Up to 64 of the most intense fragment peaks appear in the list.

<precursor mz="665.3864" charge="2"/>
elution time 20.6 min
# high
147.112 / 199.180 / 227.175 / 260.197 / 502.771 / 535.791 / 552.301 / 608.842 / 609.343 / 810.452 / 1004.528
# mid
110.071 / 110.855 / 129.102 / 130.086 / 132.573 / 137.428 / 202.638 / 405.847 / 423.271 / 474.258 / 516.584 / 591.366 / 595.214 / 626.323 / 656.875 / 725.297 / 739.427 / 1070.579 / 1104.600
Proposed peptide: ILVGHALHNDLK (0.99)
Modified residues: none
Elemental formula: C60H100N18O16
Calculated mass: 1328.7565 Da
Precursor mass error: +1.3 ppm
Intensity explained: 80%
Cleavages seen: 9 of 11
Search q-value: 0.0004
From protein: RNA exonuclease 4 (REXO4, Q9GZR2)
Taxon: Homo sapiens
Labelled peaks:
110.071	immonium H
129.102	y1-H2O
130.086	y1-NH3
147.112	y1
199.180	a2
227.175	b2
260.197	y2
474.258	y8²⁺
502.771	y9²⁺
535.791	b10²⁺
552.301	y10²⁺
591.366	b6
608.842	y11²⁺
609.343	y11²⁺ M+1
626.323	y5
656.875	parent-NH3²⁺
810.452	y7
1004.528	y9
1070.579	b10

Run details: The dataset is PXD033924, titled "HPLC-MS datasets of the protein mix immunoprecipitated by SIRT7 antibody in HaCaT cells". Material from Homo sapiens was analysed. Sample details: strain: HaCaT; material: keratinocyte cell lysate; medium: DMEM with 10% fetal bovine serum. The proteins were cleaved with trypsin. MS2 spectra: HCD, acquired on Orbitrap Fusion.